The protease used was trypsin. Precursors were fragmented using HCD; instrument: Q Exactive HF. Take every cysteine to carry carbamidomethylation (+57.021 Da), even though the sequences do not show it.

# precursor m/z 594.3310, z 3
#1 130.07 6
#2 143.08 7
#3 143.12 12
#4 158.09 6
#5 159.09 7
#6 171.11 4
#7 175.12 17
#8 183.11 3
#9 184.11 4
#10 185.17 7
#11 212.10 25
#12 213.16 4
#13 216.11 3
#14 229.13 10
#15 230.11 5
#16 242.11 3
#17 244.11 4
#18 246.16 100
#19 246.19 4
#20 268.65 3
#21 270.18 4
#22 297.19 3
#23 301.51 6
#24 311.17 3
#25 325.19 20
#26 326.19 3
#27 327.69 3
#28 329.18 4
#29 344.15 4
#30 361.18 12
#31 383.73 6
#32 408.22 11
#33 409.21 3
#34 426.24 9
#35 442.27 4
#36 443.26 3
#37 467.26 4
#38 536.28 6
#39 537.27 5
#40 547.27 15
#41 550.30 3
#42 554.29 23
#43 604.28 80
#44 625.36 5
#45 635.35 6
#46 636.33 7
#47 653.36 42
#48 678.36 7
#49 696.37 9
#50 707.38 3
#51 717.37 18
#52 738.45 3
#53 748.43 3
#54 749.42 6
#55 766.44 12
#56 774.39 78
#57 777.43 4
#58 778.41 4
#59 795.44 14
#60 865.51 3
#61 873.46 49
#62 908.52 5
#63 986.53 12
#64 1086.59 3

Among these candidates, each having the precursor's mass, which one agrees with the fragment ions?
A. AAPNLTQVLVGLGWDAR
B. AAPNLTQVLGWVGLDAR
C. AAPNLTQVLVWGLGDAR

A. Compare the matched b and y ions: 14 for A, 10 for B and 11 for C.

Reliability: very strong
Assignments: {"143.08": "b2", "143.12": "internal GL-CO", "158.09": "y1-NH3", "159.09": "imm W", "171.11": "internal GL", "175.12": "y1", "184.11": "internal PN-CO", "185.17": "internal VL-CO", "212.10": "internal PN", "213.16": "internal VL", "216.11": "internal GW-CO", "229.13": "y2-NH3", "230.11": "internal TQ", "244.11": "internal GW", "246.16": "y2", "270.18": "internal LVG", "311.17": "internal NLT-H2O", "325.19": "internal PNL", "329.18": "internal NLT", "344.15": "y3-NH3", "361.18": "y3", "426.24": "internal PNLT", "442.27": "internal LTQV", "467.26": "b5", "547.27": "y4", "550.30": "b6-H2O", "554.29": "internal PNLTQ", "604.28": "y5", "653.36": "internal PNLTQV", "678.36": "b7-H2O", "696.37": "b7", "717.37": "y6", "774.39": "y7", "777.43": "b8-H2O", "778.41": "b8-NH3", "795.44": "b8", "873.46": "y8", "908.52": "b9", "986.53": "y9"}